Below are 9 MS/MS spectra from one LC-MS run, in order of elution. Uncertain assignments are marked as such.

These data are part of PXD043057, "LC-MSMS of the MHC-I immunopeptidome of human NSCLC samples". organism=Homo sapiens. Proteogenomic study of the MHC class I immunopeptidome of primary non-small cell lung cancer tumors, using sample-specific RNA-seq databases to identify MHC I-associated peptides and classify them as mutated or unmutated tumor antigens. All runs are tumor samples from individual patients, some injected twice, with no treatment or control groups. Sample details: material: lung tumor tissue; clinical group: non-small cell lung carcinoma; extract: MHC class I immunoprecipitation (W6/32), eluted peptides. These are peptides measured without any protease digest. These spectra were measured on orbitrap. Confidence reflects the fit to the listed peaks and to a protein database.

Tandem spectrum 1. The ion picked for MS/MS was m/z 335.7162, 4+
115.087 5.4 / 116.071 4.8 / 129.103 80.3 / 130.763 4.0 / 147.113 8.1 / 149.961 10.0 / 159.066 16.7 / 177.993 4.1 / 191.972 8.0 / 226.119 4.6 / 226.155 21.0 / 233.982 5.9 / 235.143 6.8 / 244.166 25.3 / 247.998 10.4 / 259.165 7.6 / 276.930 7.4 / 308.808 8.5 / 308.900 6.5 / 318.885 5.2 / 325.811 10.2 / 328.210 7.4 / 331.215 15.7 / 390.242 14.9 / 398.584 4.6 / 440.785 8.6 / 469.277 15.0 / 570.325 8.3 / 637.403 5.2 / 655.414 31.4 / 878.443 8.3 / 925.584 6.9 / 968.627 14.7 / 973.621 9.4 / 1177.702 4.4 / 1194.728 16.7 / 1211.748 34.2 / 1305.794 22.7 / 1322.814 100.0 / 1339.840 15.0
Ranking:
#1 KSAKKVKTPQPK: 0.99
Fragment ions:
115.087 5.4 "unassigned" / 116.071 4.8 "unassigned" / 129.103 80.3 "y1-H2O" / 130.763 4.0 "unassigned" / 147.113 8.1 "y1" / 149.961 10.0 "unassigned" / 159.066 16.7 "unassigned" / 177.993 4.1 "unassigned" / 191.972 8.0 "unassigned" / 226.119 4.6 "unassigned" / 226.155 21.0 "y2-H2O" / 233.982 5.9 "unassigned" / 235.143 6.8 "y4²⁺" / 244.166 25.3 "y2" / 247.998 10.4 "unassigned" / 259.165 7.6 "unassigned" / 276.930 7.4 "unassigned" / 308.808 8.5 "unassigned" / 308.900 6.5 "unassigned" / 318.885 5.2 "unassigned" / 325.811 10.2 "unassigned" / 328.210 7.4 "unassigned" / 331.215 15.7 "parent-H2O⁴⁺" / 390.242 14.9 "y7-H2O²⁺" / 398.584 4.6 "b11³⁺" / 440.785 8.6 "unassigned" / 469.277 15.0 "y4" / 570.325 8.3 "y5" / 637.403 5.2 "unassigned" / 655.414 31.4 "unassigned" / 878.443 8.3 "unassigned" / 925.584 6.9 "y8" / 968.627 14.7 "b9" / 973.621 9.4 "unassigned" / 1177.702 4.4 "unassigned" / 1194.728 16.7 "y11-NH3" / 1211.748 34.2 "y11" / 1305.794 22.7 "unassigned" / 1322.814 100.0 "unassigned" / 1339.840 15.0 "parent"

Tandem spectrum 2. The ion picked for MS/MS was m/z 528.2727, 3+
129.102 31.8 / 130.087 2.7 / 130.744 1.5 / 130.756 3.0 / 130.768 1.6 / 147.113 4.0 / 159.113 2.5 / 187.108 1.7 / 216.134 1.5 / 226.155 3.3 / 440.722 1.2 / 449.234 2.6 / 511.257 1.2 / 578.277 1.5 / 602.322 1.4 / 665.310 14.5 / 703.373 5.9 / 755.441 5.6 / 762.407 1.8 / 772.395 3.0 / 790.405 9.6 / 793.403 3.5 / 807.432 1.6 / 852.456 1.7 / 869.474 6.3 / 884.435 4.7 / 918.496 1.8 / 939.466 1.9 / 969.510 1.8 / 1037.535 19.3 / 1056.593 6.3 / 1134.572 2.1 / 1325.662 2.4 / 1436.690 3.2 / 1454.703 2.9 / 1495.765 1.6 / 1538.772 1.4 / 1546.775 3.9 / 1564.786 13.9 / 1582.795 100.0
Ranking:
#1 SSLRASTSKSESSQK: 0.99
Fragment ions:
129.102 31.8 "y1-H2O" / 130.087 2.7 "y1-NH3" / 130.744 1.5 "unassigned" / 130.756 3.0 "unassigned" / 130.768 1.6 "unassigned" / 147.113 4.0 "y1" / 159.113 2.5 "unassigned" / 187.108 1.7 "unassigned" / 216.134 1.5 "unassigned" / 226.155 3.3 "unassigned" / 440.722 1.2 "y8²⁺" / 449.234 2.6 "y4" / 511.257 1.2 "unassigned" / 578.277 1.5 "y5" / 602.322 1.4 "b6" / 665.310 14.5 "y6" / 703.373 5.9 "b7" / 755.441 5.6 "unassigned" / 762.407 1.8 "a8" / 772.395 3.0 "b8-H2O" / 790.405 9.6 "b8" / 793.403 3.5 "y7" / 807.432 1.6 "unassigned" / 852.456 1.7 "unassigned" / 869.474 6.3 "unassigned" / 884.435 4.7 "unassigned" / 918.496 1.8 "b9" / 939.466 1.9 "unassigned" / 969.510 1.8 "unassigned" / 1037.535 19.3 "unassigned" / 1056.593 6.3 "unassigned" / 1134.572 2.1 "b11" / 1325.662 2.4 "unassigned" / 1436.690 3.2 "b14" / 1454.703 2.9 "unassigned" / 1495.765 1.6 "y14" / 1538.772 1.4 "unassigned" / 1546.775 3.9 "unassigned" / 1564.786 13.9 "unassigned" / 1582.795 100.0 "parent"

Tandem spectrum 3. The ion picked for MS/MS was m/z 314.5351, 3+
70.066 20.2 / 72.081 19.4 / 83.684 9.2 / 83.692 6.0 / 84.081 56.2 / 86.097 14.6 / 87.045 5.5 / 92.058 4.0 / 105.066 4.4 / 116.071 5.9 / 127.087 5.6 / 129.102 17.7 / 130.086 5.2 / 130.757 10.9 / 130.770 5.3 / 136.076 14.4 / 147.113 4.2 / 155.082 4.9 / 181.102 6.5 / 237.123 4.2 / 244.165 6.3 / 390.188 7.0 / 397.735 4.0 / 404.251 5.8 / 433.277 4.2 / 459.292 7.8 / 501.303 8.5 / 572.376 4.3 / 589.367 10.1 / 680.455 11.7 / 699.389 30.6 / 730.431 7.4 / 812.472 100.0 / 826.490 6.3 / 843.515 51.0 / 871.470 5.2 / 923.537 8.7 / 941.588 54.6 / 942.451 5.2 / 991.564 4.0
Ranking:
#1 RVKGPGISK: 0.90
Fragment ions:
70.066 20.2 "immonium P" / 72.081 19.4 "immonium V" / 83.684 9.2 "unassigned" / 83.692 6.0 "unassigned" / 84.081 56.2 "immonium K-NH3" / 86.097 14.6 "immonium L/I" / 87.045 5.5 "unassigned" / 92.058 4.0 "unassigned" / 105.066 4.4 "unassigned" / 116.071 5.9 "unassigned" / 127.087 5.6 "unassigned" / 129.102 17.7 "y1-H2O" / 130.086 5.2 "y1-NH3" / 130.757 10.9 "unassigned" / 130.770 5.3 "unassigned" / 136.076 14.4 "unassigned" / 147.113 4.2 "y1" / 155.082 4.9 "unassigned" / 181.102 6.5 "unassigned" / 237.123 4.2 "unassigned" / 244.165 6.3 "unassigned" / 390.188 7.0 "unassigned" / 397.735 4.0 "unassigned" / 404.251 5.8 "y4" / 433.277 4.2 "unassigned" / 459.292 7.8 "unassigned" / 501.303 8.5 "y5" / 572.376 4.3 "unassigned" / 589.367 10.1 "unassigned" / 680.455 11.7 "unassigned" / 699.389 30.6 "unassigned" / 730.431 7.4 "unassigned" / 812.472 100.0 "unassigned" / 826.490 6.3 "unassigned" / 843.515 51.0 "unassigned" / 871.470 5.2 "unassigned" / 923.537 8.7 "unassigned" / 941.588 54.6 "parent" / 942.451 5.2 "unassigned" / 991.564 4.0 "unassigned"

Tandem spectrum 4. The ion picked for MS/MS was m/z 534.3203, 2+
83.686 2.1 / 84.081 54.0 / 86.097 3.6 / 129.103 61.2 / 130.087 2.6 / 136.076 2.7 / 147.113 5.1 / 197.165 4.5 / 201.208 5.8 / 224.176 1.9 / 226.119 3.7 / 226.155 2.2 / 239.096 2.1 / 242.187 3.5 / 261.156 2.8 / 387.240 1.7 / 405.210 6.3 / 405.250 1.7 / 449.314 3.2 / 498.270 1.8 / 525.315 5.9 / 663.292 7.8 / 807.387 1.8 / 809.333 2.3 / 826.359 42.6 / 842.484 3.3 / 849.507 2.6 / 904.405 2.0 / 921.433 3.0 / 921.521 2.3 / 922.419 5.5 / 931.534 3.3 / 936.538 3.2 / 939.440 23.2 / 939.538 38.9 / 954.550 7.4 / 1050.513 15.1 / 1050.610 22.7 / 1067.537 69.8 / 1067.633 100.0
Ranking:
#1 KPQRPKNSL: 0.90
Fragment ions:
83.686 2.1 "unassigned" / 84.081 54.0 "immonium K-NH3" / 86.097 3.6 "immonium L/I" / 129.103 61.2 "unassigned" / 130.087 2.6 "unassigned" / 136.076 2.7 "unassigned" / 147.113 5.1 "unassigned" / 197.165 4.5 "unassigned" / 201.208 5.8 "unassigned" / 224.176 1.9 "unassigned" / 226.119 3.7 "unassigned" / 226.155 2.2 "b2" / 239.096 2.1 "unassigned" / 242.187 3.5 "unassigned" / 261.156 2.8 "unassigned" / 387.240 1.7 "unassigned" / 405.210 6.3 "unassigned" / 405.250 1.7 "unassigned" / 449.314 3.2 "unassigned" / 498.270 1.8 "unassigned" / 525.315 5.9 "parent-H2O²⁺" / 663.292 7.8 "unassigned" / 807.387 1.8 "unassigned" / 809.333 2.3 "unassigned" / 826.359 42.6 "unassigned" / 842.484 3.3 "y7" / 849.507 2.6 "b7" / 904.405 2.0 "unassigned" / 921.433 3.0 "unassigned" / 921.521 2.3 "y8-H2O" / 922.419 5.5 "unassigned" / 931.534 3.3 "unassigned" / 936.538 3.2 "b8" / 939.440 23.2 "unassigned" / 939.538 38.9 "y8" / 954.550 7.4 "unassigned" / 1050.513 15.1 "unassigned" / 1050.610 22.7 "unassigned" / 1067.537 69.8 "unassigned" / 1067.633 100.0 "parent"
Likely also present: KLYEEGSNK (2+, m/z 534.27): 147.113 y1, 242.187 b2, 261.156 y2, 405.210 y4, 405.250 b3, 663.292 y6, 807.387 b7, 826.359 y7, 921.433 b8, 939.440 y8

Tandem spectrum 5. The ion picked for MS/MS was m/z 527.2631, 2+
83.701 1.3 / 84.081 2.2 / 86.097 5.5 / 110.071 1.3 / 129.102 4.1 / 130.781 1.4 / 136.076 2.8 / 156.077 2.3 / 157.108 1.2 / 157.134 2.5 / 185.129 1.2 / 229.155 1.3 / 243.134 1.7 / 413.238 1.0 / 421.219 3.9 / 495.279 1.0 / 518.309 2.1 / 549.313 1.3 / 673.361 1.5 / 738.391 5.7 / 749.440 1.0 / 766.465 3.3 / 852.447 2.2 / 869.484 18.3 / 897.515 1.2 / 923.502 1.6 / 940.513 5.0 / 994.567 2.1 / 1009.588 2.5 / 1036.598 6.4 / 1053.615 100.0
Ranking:
#1 (pyro)-QVYMKPPAH: 0.90
Fragment ions:
83.701 1.3 "unassigned" / 84.081 2.2 "immonium K-NH3" / 86.097 5.5 "unassigned" / 110.071 1.3 "immonium H" / 129.102 4.1 "unassigned" / 130.781 1.4 "unassigned" / 136.076 2.8 "immonium Y" / 156.077 2.3 "y1" / 157.108 1.2 "unassigned" / 157.134 2.5 "unassigned" / 185.129 1.2 "unassigned" / 229.155 1.3 "unassigned" / 243.134 1.7 "unassigned" / 413.238 1.0 "unassigned" / 421.219 3.9 "y4" / 495.279 1.0 "unassigned" / 518.309 2.1 "unassigned" / 549.313 1.3 "y5" / 673.361 1.5 "unassigned" / 738.391 5.7 "unassigned" / 749.440 1.0 "unassigned" / 766.465 3.3 "unassigned" / 852.447 2.2 "unassigned" / 869.484 18.3 "unassigned" / 897.515 1.2 "unassigned" / 923.502 1.6 "unassigned" / 940.513 5.0 "unassigned" / 994.567 2.1 "unassigned" / 1009.588 2.5 "unassigned" / 1036.598 6.4 "unassigned" / 1053.615 100.0 "unassigned"

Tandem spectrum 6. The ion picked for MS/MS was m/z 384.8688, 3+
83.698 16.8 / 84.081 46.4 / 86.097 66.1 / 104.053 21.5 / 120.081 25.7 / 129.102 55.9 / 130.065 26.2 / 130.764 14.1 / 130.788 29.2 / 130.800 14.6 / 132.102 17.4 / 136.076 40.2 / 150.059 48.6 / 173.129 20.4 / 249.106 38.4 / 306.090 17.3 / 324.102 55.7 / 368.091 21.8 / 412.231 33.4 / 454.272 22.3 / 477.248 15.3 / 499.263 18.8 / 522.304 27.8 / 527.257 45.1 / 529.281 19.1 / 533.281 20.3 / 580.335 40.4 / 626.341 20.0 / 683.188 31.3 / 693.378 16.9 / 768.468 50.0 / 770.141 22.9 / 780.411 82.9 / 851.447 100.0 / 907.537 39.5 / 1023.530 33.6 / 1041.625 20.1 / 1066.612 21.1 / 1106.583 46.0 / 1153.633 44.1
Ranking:
#1 SPRGEPRAPW: 0.99
Fragment ions:
83.698 16.8 "unassigned" / 84.081 46.4 "unassigned" / 86.097 66.1 "unassigned" / 104.053 21.5 "unassigned" / 120.081 25.7 "unassigned" / 129.102 55.9 "unassigned" / 130.065 26.2 "unassigned" / 130.764 14.1 "unassigned" / 130.788 29.2 "unassigned" / 130.800 14.6 "unassigned" / 132.102 17.4 "unassigned" / 136.076 40.2 "unassigned" / 150.059 48.6 "unassigned" / 173.129 20.4 "unassigned" / 249.106 38.4 "unassigned" / 306.090 17.3 "unassigned" / 324.102 55.7 "unassigned" / 368.091 21.8 "unassigned" / 412.231 33.4 "unassigned" / 454.272 22.3 "unassigned" / 477.248 15.3 "unassigned" / 499.263 18.8 "a5" / 522.304 27.8 "unassigned" / 527.257 45.1 "b5" / 529.281 19.1 "unassigned" / 533.281 20.3 "y9²⁺" / 580.335 40.4 "unassigned" / 626.341 20.0 "y5" / 683.188 31.3 "unassigned" / 693.378 16.9 "internal PRGEPR" / 768.468 50.0 "unassigned" / 770.141 22.9 "unassigned" / 780.411 82.9 "b7" / 851.447 100.0 "b8" / 907.537 39.5 "unassigned" / 1023.530 33.6 "unassigned" / 1041.625 20.1 "unassigned" / 1066.612 21.1 "unassigned" / 1106.583 46.0 "unassigned" / 1153.633 44.1 "unassigned"

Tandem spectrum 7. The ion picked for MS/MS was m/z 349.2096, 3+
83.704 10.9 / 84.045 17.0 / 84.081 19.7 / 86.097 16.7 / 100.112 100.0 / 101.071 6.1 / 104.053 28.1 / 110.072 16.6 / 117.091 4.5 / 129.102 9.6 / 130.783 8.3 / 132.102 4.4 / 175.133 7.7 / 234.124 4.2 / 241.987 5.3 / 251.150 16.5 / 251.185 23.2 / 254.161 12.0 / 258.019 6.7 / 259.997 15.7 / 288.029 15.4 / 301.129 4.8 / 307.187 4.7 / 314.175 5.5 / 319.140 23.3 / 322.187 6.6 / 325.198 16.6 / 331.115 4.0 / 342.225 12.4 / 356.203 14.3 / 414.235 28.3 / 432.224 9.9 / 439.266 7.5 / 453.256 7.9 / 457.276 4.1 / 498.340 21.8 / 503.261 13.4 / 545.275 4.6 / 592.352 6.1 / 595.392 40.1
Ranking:
#1 RQAVPLFSK: 0.25
#2 KRGPKPYSL: 0.10
#3 another sequence or form: 0.65
Different peptides fit this precursor.
Fragment ions, taking the likeliest candidate:
83.704 10.9 "unassigned" / 84.045 17.0 "immonium Q-NH3" / 84.081 19.7 "immonium K-NH3" / 86.097 16.7 "immonium L/I" / 100.112 100.0 "unassigned" / 101.071 6.1 "immonium Q" / 104.053 28.1 "unassigned" / 110.072 16.6 "unassigned" / 117.091 4.5 "unassigned" / 129.102 9.6 "y1-H2O" / 130.783 8.3 "unassigned" / 132.102 4.4 "unassigned" / 175.133 7.7 "unassigned" / 234.124 4.2 "unassigned" / 241.987 5.3 "unassigned" / 251.150 16.5 "unassigned" / 251.185 23.2 "unassigned" / 254.161 12.0 "unassigned" / 258.019 6.7 "unassigned" / 259.997 15.7 "unassigned" / 288.029 15.4 "unassigned" / 301.129 4.8 "unassigned" / 307.187 4.7 "unassigned" / 314.175 5.5 "unassigned" / 319.140 23.3 "unassigned" / 322.187 6.6 "unassigned" / 325.198 16.6 "unassigned" / 331.115 4.0 "unassigned" / 342.225 12.4 "unassigned" / 356.203 14.3 "b3" / 414.235 28.3 "unassigned" / 432.224 9.9 "unassigned" / 439.266 7.5 "unassigned" / 453.256 7.9 "unassigned" / 457.276 4.1 "unassigned" / 498.340 21.8 "unassigned" / 503.261 13.4 "unassigned" / 545.275 4.6 "unassigned" / 592.352 6.1 "unassigned" / 595.392 40.1 "unassigned"
Likely also present: KVADMALHY (3+, m/z 349.85): 319.140 y2, 414.235 b4, 432.224 y3, 503.261 y4, 545.275 b5

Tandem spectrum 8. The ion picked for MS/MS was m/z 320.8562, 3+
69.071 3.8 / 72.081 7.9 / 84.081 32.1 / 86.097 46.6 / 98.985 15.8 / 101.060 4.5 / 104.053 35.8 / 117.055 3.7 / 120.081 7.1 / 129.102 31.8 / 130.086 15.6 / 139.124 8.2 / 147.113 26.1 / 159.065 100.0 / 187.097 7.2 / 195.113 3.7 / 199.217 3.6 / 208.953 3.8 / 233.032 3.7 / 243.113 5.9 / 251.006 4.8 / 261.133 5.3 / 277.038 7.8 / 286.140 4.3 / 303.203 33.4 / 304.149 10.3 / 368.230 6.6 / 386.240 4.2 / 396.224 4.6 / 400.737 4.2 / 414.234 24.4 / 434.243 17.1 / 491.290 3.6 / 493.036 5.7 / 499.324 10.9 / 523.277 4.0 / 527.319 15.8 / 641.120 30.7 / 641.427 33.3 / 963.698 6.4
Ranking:
#1 KLGDIMGVK: 0.99
Fragment ions:
69.071 3.8 "unassigned" / 72.081 7.9 "immonium V" / 84.081 32.1 "immonium K-NH3" / 86.097 46.6 "immonium L/I" / 98.985 15.8 "unassigned" / 101.060 4.5 "unassigned" / 104.053 35.8 "immonium M" / 117.055 3.7 "unassigned" / 120.081 7.1 "unassigned" / 129.102 31.8 "y1-H2O" / 130.086 15.6 "y1-NH3" / 139.124 8.2 "unassigned" / 147.113 26.1 "y1" / 159.065 100.0 "unassigned" / 187.097 7.2 "unassigned" / 195.113 3.7 "unassigned" / 199.217 3.6 "unassigned" / 208.953 3.8 "unassigned" / 233.032 3.7 "unassigned" / 243.113 5.9 "unassigned" / 251.006 4.8 "unassigned" / 261.133 5.3 "unassigned" / 277.038 7.8 "unassigned" / 286.140 4.3 "internal LGD" / 303.203 33.4 "y3" / 304.149 10.3 "unassigned" / 368.230 6.6 "unassigned" / 386.240 4.2 "a4" / 396.224 4.6 "b4-H2O" / 400.737 4.2 "unassigned" / 414.234 24.4 "b4" / 434.243 17.1 "y4" / 491.290 3.6 "unassigned" / 493.036 5.7 "unassigned" / 499.324 10.9 "a5" / 523.277 4.0 "unassigned" / 527.319 15.8 "b5" / 641.120 30.7 "unassigned" / 641.427 33.3 "unassigned" / 963.698 6.4 "unassigned"

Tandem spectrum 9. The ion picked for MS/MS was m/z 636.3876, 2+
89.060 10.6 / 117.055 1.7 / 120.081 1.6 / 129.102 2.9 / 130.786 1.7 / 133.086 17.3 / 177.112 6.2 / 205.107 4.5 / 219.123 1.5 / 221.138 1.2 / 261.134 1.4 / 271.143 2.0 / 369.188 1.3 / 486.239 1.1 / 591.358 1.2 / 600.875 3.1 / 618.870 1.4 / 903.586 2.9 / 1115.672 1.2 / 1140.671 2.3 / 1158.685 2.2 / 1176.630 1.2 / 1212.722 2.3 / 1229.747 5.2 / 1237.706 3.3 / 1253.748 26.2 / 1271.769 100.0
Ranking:
#1 RPDKRFRLAL: 0.90
Fragment ions:
89.060 10.6 "unassigned" / 117.055 1.7 "unassigned" / 120.081 1.6 "immonium F" / 129.102 2.9 "unassigned" / 130.786 1.7 "unassigned" / 133.086 17.3 "unassigned" / 177.112 6.2 "unassigned" / 205.107 4.5 "unassigned" / 219.123 1.5 "unassigned" / 221.138 1.2 "unassigned" / 261.134 1.4 "unassigned" / 271.143 2.0 "unassigned" / 369.188 1.3 "b3" / 486.239 1.1 "unassigned" / 591.358 1.2 "unassigned" / 600.875 3.1 "unassigned" / 618.870 1.4 "unassigned" / 903.586 2.9 "y7" / 1115.672 1.2 "y9" / 1140.671 2.3 "b9" / 1158.685 2.2 "unassigned" / 1176.630 1.2 "unassigned" / 1212.722 2.3 "unassigned" / 1229.747 5.2 "unassigned" / 1237.706 3.3 "unassigned" / 1253.748 26.2 "unassigned" / 1271.769 100.0 "parent"